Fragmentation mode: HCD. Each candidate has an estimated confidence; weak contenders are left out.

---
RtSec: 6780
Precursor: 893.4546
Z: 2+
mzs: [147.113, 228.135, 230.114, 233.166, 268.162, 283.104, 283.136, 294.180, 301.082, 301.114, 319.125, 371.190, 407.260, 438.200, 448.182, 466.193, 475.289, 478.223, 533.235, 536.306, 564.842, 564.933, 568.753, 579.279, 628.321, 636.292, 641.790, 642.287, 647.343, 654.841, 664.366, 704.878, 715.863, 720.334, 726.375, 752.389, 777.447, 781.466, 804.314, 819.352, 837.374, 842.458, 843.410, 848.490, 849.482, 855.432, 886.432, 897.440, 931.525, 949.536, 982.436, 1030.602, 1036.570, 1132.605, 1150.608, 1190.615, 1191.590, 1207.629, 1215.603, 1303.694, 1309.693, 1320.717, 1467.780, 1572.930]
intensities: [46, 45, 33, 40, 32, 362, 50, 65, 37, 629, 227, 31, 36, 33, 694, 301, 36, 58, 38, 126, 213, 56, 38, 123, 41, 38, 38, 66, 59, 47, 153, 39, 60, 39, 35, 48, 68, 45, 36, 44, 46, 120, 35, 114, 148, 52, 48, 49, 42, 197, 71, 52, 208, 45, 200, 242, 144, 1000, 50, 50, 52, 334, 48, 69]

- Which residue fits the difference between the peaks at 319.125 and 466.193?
  The peaks are 147.068 apart, matching phenylalanine (F) with residue mass 147.068.

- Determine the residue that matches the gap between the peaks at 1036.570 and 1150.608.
  Observed difference: 114.038. Matching residue: asparagine (N). Residue mass: 114.043.

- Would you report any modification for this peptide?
  Yes. On the peptide: carbamylation on the N-terminus.

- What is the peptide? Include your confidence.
  [+43.0058]-SSTFIGNSTAIQELFK
How sure: high, 99%

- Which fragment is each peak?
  [(147.11, "y1"), (294.18, "y2"), (301.11, "b3-18"), (319.13, "b3"), (371.19, "IQE internal"), (407.26, "y3"), (438.20, "a4"), (448.18, "b4-18"), (466.19, "b4"), (536.31, "y4"), (579.28, "b5"), (636.29, "b6"), (647.34, "y5-17"), (664.37, "y5"), (777.45, "y6"), (837.37, "b8"), (848.49, "y7"), (931.53, "y8-18"), (949.54, "y8"), (1036.57, "y9"), (1132.61, "y10-18"), (1150.61, "y10"), (1190.62, "y11-17"), (1207.63, "y11"), (1303.69, "y12-17"), (1320.72, "y12"), (1467.78, "y13")]

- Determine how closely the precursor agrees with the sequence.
  Taking 893.4545 as the calculated m/z, the error equals +0.1 ppm.

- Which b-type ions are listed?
  b3, b4, b5, b6 and b8.